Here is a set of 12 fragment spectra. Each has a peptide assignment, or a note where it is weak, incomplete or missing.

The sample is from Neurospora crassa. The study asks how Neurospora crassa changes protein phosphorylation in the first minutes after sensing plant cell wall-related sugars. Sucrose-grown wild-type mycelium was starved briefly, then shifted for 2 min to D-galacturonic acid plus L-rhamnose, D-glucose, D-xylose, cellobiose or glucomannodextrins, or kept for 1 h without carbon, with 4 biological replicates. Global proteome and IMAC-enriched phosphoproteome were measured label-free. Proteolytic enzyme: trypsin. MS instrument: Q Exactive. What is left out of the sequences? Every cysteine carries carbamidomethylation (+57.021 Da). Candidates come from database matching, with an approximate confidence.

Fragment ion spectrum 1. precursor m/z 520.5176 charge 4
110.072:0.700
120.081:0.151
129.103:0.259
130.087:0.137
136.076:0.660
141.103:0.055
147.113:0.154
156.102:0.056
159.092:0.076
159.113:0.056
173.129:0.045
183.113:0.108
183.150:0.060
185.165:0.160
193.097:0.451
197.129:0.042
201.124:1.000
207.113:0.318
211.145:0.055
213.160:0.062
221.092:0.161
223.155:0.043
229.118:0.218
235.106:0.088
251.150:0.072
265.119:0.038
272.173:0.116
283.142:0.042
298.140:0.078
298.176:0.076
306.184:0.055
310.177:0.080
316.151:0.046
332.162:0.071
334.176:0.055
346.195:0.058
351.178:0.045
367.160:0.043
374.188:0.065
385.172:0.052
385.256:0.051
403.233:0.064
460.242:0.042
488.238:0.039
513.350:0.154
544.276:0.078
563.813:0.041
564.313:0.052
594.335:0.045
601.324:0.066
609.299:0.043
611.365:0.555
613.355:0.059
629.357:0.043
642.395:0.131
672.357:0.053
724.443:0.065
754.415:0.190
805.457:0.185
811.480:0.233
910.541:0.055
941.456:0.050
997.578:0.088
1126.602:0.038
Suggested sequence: DLAAAHHLAAESHPLSFYK isolated at M+1
ID confidence: 90%
Measured neutral mass: 2078.041 Da (M+1 peak)
Fragment ions:
- 147.113: y1 +K
- 310.177: y2 +Y
- 544.276: y4 +SF
- 754.415: y6 +PL
- 229.118: b2 +DL
- 129.103: y1-H2O
- 130.087: y1-NH3
- 201.124: a2
- 298.176: int(PLS)
- 351.178: int(AAAH)
- 110.072: imm H
- 120.081: imm F
- 136.076: imm Y

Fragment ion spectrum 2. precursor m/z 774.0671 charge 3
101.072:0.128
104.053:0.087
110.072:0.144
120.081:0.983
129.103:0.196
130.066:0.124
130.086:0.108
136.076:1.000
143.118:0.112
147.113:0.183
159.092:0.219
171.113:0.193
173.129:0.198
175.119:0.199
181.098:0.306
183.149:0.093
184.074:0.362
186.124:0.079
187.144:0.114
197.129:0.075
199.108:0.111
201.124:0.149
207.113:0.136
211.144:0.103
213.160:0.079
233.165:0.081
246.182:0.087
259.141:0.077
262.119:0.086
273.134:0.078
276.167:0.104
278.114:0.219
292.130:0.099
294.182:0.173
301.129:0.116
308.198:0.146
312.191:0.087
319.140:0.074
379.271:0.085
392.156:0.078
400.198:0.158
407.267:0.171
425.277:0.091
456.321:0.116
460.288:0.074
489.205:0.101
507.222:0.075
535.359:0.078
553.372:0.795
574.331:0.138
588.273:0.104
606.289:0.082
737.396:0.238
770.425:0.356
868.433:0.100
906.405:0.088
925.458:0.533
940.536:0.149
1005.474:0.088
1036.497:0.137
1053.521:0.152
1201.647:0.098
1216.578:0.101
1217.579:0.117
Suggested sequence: TGSGGFVWNVIGGFGIGCPPLVK isolated at M+1
ID confidence: 98%
Measured neutral mass: 2319.179 Da (M+1 peak)
Fragment ions:
- 147.113: y1 +K
- 246.182: y2 +V
- 456.321: y4 +PL
- 553.372: y5 +P
- 770.425: y7 +GC
- 940.536: y9 +GI
- 1201.647: y12 +GGF
- 507.222: b6
- 606.289: b7 +V
- 906.405: b9 +WN
- 1005.474: b10 +V
- 129.103: y1-H2O
- 130.086: y1-NH3
- 489.205: b6-H2O
- 588.273: b7-H2O
- 262.119: int(GGF)
- 308.198: int(PPL)
- 319.140: int(GGFG)
- 400.198: int(VWN)
- 407.267: int(PPLV)
- 120.081: imm F
- 159.092: imm W

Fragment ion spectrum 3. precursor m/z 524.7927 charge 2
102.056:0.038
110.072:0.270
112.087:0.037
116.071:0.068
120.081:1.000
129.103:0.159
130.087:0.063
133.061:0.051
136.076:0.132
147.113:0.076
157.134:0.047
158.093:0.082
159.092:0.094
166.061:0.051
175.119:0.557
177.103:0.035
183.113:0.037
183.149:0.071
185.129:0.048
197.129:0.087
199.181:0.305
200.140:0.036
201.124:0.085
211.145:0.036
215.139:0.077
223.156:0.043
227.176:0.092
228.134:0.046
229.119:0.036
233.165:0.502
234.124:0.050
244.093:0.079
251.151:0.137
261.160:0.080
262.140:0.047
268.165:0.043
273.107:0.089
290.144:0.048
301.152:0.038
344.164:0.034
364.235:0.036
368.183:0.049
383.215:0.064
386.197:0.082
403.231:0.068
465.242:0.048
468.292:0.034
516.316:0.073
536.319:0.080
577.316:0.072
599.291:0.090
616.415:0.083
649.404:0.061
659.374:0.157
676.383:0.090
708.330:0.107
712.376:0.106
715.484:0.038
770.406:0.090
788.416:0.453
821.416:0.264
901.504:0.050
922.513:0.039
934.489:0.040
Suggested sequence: FIEE[Methyl]LIDR
ID confidence: 90%
Measured neutral mass: 1047.571 Da
Fragment ions:
- 175.119: y1 +R
- 290.144: y2 +D
- 403.231: y3 +I
- 516.316: y4 +L
- 659.374: y5 +E[Methyl]
- 788.416: y6 +E
- 901.504: y7 +I
- 261.160: b2 +FI
- 158.093: y1-NH3
- 770.406: y6-H2O
- 233.165: a2
- 199.181: int(LI-CO)
- 201.124: int(ID-CO)
- 227.176: int(LI)
- 229.119: int(ID)
- 273.107: int(EE[Methyl])
- 102.056: imm E
- 112.087: imm R-NH3
- 120.081: imm F

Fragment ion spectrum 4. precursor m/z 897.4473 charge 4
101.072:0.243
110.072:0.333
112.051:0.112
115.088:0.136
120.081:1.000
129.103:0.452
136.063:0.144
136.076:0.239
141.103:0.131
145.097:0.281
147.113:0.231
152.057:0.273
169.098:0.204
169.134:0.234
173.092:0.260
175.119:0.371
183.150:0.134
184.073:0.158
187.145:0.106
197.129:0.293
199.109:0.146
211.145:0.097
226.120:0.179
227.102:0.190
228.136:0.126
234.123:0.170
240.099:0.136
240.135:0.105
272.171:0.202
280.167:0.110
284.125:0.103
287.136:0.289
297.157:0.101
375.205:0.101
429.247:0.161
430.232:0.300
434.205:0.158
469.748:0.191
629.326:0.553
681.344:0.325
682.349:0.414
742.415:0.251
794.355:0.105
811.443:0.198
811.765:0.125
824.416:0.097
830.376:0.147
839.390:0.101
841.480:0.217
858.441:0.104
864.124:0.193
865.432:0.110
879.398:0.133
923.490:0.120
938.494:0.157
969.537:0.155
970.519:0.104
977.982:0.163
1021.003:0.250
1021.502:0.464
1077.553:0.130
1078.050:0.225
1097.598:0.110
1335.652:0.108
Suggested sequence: EHS[Phospho]LSQARS[Phospho]PPVVGAVFAAPVVQQQVIPEVER isolated at M+2
ID confidence: 35%
Also possible: EHSLS[Phospho]QARS[Phospho]PPVVGAVFAAPVVQQQVIPEVER isolated at M+2 (15%); EHS[Phospho]LS[Phospho]QARSPPVVGAVFAAPVVQQQVIPEVER isolated at M+2 (10%); none of these (40%)
Measured neutral mass: 3585.760 Da (M+2 peak)
Fragment ions (best match):
- 175.119: y1 +R
- 629.326: y5
- 742.415: y6 +I
- 841.480: y7 +V
- 969.537: y8 +Q
- 1097.598: y9 +Q
- 287.136: y2-NH3
- 879.398: b16-H2O++
- 228.136: int(VGA)
- 240.135: int(AAP)
- 375.205: int(GAVF)
- 101.072: imm Q
- 110.072: imm H
- 120.081: imm F

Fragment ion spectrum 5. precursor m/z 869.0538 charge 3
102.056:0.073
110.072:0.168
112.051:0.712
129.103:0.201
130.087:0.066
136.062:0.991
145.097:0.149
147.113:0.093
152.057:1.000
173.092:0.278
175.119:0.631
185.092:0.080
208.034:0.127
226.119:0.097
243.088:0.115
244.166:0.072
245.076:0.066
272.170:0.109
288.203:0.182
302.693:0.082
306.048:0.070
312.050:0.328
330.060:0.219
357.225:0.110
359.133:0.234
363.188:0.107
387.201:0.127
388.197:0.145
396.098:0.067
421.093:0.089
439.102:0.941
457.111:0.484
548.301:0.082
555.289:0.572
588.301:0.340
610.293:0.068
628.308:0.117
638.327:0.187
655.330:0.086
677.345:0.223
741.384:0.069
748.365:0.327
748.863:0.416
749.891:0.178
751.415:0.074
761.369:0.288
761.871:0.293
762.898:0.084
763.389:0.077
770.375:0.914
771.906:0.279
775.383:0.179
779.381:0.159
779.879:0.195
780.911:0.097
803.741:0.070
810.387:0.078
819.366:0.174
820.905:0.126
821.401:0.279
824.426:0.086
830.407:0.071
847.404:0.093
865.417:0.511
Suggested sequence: EENVRPGT[Phospho]PPATTTTVHT[Phospho]PAPDR isolated at M+1
ID confidence: 75%
Also possible: EENVRPGTPPATTTT[Phospho]VHT[Phospho]PAPDR isolated at M+1 (5%); none of these (20%)
Measured neutral mass: 2604.140 Da (M+1 peak)
Fragment ions (best match):
- 175.119: y1 +R
- 387.201: y3 +PD
- 555.289: y5 +PA
- 821.401: y15++
- 628.308: b5
- 363.188: b6++ +P
- 638.327: y6-H3PO4
- 775.383: y7-H3PO4
- 388.197: y7-H3PO4++
- 610.293: b5-H2O
- 865.417: b8-H3PO4
- 102.056: a1
- 110.072: imm H

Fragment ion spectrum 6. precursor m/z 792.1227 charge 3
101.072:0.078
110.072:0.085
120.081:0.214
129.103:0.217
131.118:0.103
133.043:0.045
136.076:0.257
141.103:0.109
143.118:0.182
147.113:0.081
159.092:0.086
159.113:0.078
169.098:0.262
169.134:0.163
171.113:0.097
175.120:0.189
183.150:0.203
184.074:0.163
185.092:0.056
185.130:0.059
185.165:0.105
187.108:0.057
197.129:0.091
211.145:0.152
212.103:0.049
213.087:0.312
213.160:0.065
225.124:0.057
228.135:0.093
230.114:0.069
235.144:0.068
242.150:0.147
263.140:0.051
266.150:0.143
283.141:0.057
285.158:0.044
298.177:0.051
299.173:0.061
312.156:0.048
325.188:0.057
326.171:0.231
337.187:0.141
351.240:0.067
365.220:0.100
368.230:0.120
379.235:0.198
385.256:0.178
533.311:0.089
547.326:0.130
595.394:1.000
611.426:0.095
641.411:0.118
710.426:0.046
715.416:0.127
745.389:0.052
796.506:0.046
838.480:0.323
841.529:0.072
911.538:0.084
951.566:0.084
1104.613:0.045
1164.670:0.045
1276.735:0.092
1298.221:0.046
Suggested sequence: SVPAPIPAPAPVPDLIGADPIPLR isolated at M+1
ID confidence: 90%
Measured neutral mass: 2373.346 Da (M+1 peak)
Fragment ions:
- 175.120: y1 +R
- 385.256: y3 +PL
- 595.394: y5 +PI
- 710.426: y6 +D
- 838.480: y8 +GA
- 951.566: y9 +I
- 1276.735: y12 +PDL
- 187.108: b2 +SV
- 368.230: y3-NH3
- 169.098: b2-H2O
- 266.150: b3-H2O
- 337.187: b4-H2O
- 547.326: b6-H2O
- 715.416: b8-H2O
- 159.113: a2
- 242.150: int(IGA)
- 312.156: int(VPD)
- 326.171: int(PDL)
- 365.220: int(VPAP)
- 379.235: int(PAPI)
- 533.311: int(PAPAPV)

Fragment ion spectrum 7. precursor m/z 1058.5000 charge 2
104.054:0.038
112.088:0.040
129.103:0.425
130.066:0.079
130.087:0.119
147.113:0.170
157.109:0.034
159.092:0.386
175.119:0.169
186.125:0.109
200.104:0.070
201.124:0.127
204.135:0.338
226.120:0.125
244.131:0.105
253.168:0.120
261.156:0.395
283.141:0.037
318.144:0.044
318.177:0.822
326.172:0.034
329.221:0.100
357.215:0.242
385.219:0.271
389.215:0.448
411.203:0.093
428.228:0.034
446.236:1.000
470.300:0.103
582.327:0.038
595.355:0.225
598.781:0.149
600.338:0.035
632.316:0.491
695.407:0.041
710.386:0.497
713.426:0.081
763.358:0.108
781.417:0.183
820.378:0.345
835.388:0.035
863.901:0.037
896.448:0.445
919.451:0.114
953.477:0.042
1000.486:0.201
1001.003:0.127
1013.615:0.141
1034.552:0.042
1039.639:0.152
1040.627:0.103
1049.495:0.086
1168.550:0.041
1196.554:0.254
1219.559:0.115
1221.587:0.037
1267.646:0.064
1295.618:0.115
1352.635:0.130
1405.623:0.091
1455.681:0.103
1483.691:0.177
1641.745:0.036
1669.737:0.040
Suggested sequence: DLRPLDADGNEVGMWGAGGGK isolated at M+1
ID confidence: 99%
Measured neutral mass: 2114.985 Da (M+1 peak)
Fragment ions:
- 147.113: y1 +K
- 204.135: y2 +G
- 261.156: y3 +G
- 318.177: y4 +G
- 389.215: y5 +A
- 446.236: y6 +G
- 632.316: y7 +W
- 763.358: y8 +M
- 820.378: y9 +G
- 919.451: y10 +V
- 1219.559: y13 +GNE
- 1405.623: y15 +AD
- 1000.486: y20++
- 385.219: b3 +DLR
- 595.355: b5 +PL
- 710.386: b6 +D
- 781.417: b7 +A
- 896.448: b8 +D
- 953.477: b9 +G
- 1196.554: b11 +NE
- 598.781: b11++
- 1295.618: b12 +V
- 1352.635: b13 +G
- 1483.691: b14 +M
- 835.388: b15++ +W
- 863.901: b16++ +G
- 129.103: y1-H2O
- 130.087: y1-NH3
- 186.125: y2-H2O
- 244.131: y3-NH3
- 201.124: a2
- 1049.495: precursor-NH3++
- 326.172: int(PLD)
- 104.054: imm M
- 112.088: imm R-NH3
- 159.092: imm W

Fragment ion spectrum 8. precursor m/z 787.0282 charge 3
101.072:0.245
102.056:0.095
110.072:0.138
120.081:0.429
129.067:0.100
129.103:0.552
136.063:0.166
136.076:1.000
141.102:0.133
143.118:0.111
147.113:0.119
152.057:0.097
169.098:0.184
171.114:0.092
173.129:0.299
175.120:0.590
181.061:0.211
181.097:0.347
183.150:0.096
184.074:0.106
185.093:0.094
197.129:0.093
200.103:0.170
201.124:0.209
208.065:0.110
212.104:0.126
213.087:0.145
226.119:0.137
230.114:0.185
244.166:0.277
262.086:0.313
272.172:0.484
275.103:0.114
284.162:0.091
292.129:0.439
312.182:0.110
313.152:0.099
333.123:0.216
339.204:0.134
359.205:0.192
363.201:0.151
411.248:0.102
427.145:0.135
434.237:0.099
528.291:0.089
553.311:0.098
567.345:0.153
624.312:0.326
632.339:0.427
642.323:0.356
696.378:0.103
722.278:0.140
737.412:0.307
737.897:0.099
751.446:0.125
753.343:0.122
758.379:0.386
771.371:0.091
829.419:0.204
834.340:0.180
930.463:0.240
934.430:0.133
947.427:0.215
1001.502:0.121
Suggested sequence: NM[Oxidation]AFEPAGLIAQATAGS[Phospho]PTASTR isolated at M+1
ID confidence: 70%
Also possible: NM[Oxidation]AFEPAGLIAQ[Deamidated]ATAGS[Phospho]PTASTR (25%)
Measured neutral mass: 2358.063 Da (M+1 peak)
Fragment ions (best match):
- 175.120: y1 +R
- 363.201: y3 +ST
- 434.237: y4 +A
- 632.339: y6 +PT
- 262.086: b2 +NM[Oxidation]
- 333.123: b3 +A
- 834.340: b8
- 947.427: b9 +L
- 758.379: y8-H3PO4
- 829.419: y9-H3PO4
- 930.463: y10-H3PO4
- 1001.502: y11-H3PO4
- 212.104: int(TAG-H2O)
- 226.119: int(PAG)
- 230.114: int(TAG)
- 339.204: int(PAGL)
- 101.072: imm Q
- 102.056: imm E
- 120.081: imm F

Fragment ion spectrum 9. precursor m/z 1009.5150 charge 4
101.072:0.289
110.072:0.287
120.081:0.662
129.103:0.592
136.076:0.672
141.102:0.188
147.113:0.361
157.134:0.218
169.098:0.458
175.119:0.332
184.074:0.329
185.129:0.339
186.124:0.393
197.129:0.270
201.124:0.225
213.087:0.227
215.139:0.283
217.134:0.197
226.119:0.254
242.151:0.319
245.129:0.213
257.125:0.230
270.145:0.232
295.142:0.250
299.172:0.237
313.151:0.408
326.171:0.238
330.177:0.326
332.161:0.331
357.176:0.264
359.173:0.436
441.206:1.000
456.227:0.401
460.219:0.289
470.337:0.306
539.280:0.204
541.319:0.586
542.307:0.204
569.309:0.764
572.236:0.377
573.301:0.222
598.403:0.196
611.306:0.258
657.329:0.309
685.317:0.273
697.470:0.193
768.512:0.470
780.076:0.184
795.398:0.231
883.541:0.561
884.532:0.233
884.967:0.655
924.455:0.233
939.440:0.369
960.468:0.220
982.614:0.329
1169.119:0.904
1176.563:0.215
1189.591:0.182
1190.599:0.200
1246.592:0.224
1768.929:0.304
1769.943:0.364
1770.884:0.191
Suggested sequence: GALPAYPDIDMIPSQQPPFNIPGTCEELVDAVVRPVK isolated at M+1
ID confidence: 80%
Also possible: none of these (20%)
Measured neutral mass: 4034.031 Da (M+1 peak)
Fragment ions:
- 147.113: y1 +K
- 598.403: y5
- 697.470: y6 +V
- 768.512: y7 +A
- 883.541: y8 +D
- 982.614: y9 +V
- 1768.929: y16
- 884.967: y16++
- 1169.119: y21++
- 242.151: b3 +GAL
- 573.301: b6 +PAY
- 129.103: y1-H2O
- 101.072: a2
- 295.142: int(PSQ-H2O)
- 313.151: int(PSQ)
- 326.171: int(PDI)
- 332.161: int(PAY)
- 359.173: int(PFN)
- 456.227: int(PPFN)
- 569.309: int(PPFNI)
- 572.236: int(PDIDM)
- 657.329: int(PAYPDI)
- 120.081: imm F
- 136.076: imm Y
- 1769.943: y16 isotope

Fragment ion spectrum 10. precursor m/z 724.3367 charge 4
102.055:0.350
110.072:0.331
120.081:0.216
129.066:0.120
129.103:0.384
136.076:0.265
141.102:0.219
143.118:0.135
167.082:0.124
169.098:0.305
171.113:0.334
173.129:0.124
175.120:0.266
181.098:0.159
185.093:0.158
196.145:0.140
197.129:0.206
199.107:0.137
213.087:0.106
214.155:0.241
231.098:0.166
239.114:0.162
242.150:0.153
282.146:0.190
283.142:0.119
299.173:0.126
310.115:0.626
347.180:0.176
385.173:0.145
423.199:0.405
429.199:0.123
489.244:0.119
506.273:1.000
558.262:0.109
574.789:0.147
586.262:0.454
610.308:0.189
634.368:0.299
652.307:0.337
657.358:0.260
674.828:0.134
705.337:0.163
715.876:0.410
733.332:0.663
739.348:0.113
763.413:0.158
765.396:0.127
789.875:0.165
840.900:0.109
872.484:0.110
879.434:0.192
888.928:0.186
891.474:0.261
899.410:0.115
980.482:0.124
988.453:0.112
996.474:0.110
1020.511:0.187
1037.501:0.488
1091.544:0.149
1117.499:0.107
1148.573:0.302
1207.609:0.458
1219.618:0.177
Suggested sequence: DGHIYFPSAEPTTEEAGAEQEKPFSR isolated at M+1
ID confidence: 99%
Measured neutral mass: 2893.318 Da (M+1 peak)
Fragment ions:
- 175.120: y1 +R
- 506.273: y4 +PFS
- 634.368: y5 +K
- 763.413: y6 +E
- 891.474: y7 +Q
- 1020.511: y8 +E
- 1091.544: y9 +A
- 1148.573: y10 +G
- 574.789: y10++
- 1219.618: y11 +A
- 610.308: y11++
- 674.828: y12++ +E
- 739.348: y13++ +E
- 789.875: y14++ +T
- 888.928: y16++ +PT
- 310.115: b3 +DGH
- 423.199: b4 +I
- 586.262: b5 +Y
- 733.332: b6 +F
- 988.453: b9 +PSA
- 1117.499: b10 +E
- 489.244: y4-NH3
- 899.410: b8-H2O
- 705.337: a6
- 129.066: int(AG)
- 167.082: int(PS-H2O)
- 171.113: int(PT-CO)
- 181.098: int(PT-H2O)
- 185.093: int(PS)
- 199.107: int(PT)
- 213.087: int(TE-H2O)
- 231.098: int(TE)
- 385.173: int(PSAE)
- 429.199: int(EPTT)
- 102.055: imm E
- 110.072: imm H
- 120.081: imm F
- 136.076: imm Y

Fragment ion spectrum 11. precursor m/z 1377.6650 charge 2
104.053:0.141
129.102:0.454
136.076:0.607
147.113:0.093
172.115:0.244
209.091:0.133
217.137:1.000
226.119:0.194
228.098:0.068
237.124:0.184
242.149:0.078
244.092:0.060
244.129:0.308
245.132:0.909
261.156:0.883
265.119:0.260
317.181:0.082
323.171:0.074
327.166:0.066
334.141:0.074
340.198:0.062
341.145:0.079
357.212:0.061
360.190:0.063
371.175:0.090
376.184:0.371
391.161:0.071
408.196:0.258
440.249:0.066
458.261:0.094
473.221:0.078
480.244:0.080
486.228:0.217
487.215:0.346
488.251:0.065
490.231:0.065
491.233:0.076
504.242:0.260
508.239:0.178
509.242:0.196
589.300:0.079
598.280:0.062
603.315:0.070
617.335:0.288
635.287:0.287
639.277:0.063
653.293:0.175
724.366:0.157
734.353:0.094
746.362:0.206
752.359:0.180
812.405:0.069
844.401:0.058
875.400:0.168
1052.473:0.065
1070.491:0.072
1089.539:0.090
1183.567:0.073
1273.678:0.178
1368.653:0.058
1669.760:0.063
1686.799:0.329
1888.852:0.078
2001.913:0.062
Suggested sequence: MIYTSGVISDPNKEETLEELQDNK isolated at M+1
ID confidence: 98%
Measured neutral mass: 2753.315 Da (M+1 peak)
Fragment ions:
- 147.113: y1 +K
- 261.156: y2 +N
- 376.184: y3 +D
- 504.242: y4 +Q
- 617.335: y5 +L
- 746.362: y6 +E
- 875.400: y7 +E
- 1089.539: y9 +TL
- 1686.799: y14
- 1888.852: y16 +SD
- 245.132: b2 +MI
- 408.196: b3 +Y
- 509.242: b4 +T
- 653.293: b6 +SG
- 752.359: b7 +V
- 129.102: y1-H2O
- 244.129: y2-NH3
- 486.228: y4-H2O
- 487.215: y4-NH3
- 1669.760: y14-NH3
- 491.233: b4-H2O
- 635.287: b6-H2O
- 734.353: b7-H2O
- 217.137: a2
- 724.366: a7
- 1368.653: precursor-NH3++
- 237.124: int(YT-CO)
- 242.149: int(LQ)
- 244.092: int(QD)
- 265.119: int(YT)
- 340.198: int(PNK)
- 357.212: int(SGVI)
- 473.221: int(EETL)
- 598.280: int(PNKEE)
- 104.053: imm M
- 136.076: imm Y

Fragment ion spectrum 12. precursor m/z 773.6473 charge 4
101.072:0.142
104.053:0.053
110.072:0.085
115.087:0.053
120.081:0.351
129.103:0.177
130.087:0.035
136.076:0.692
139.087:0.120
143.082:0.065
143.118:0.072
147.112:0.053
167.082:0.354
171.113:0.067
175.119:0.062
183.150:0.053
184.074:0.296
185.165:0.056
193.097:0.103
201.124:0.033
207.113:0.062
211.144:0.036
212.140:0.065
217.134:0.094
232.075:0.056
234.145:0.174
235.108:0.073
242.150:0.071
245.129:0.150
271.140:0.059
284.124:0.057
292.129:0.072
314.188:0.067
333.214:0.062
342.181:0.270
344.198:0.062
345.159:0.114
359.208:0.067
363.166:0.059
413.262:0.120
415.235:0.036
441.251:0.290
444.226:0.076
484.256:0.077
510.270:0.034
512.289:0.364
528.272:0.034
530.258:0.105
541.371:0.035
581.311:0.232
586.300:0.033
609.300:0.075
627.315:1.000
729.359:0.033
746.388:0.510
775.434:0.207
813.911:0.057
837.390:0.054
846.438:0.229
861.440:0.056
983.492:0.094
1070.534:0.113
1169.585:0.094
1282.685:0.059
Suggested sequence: AAQTGVSFVAGYAAGILCAIVSHPADVMVSK isolated at M+1
ID confidence: 90%
Measured neutral mass: 3090.560 Da (M+1 peak)
Fragment ions:
- 147.112: y1 +K
- 234.145: y2 +S
- 333.214: y3 +V
- 846.438: y8
- 983.492: y9 +H
- 1070.534: y10 +S
- 1169.585: y11 +V
- 1282.685: y12 +I
- 813.911: y15++ +LCA
- 143.082: b2 +AA
- 271.140: b3 +Q
- 528.272: b6 +TGV
- 861.440: b9 +SFV
- 129.103: y1-H2O
- 130.087: y1-NH3
- 510.270: b6-H2O
- 115.087: a2
- 242.150: int(AGI)
- 284.124: int(PAD)
- 292.129: int(AGY)
- 345.159: int(LCA)
- 363.166: int(AGYA)
- 444.226: int(GILC)
- 101.072: imm Q
- 104.053: imm M
- 110.072: imm H
- 120.081: imm F
- 136.076: imm Y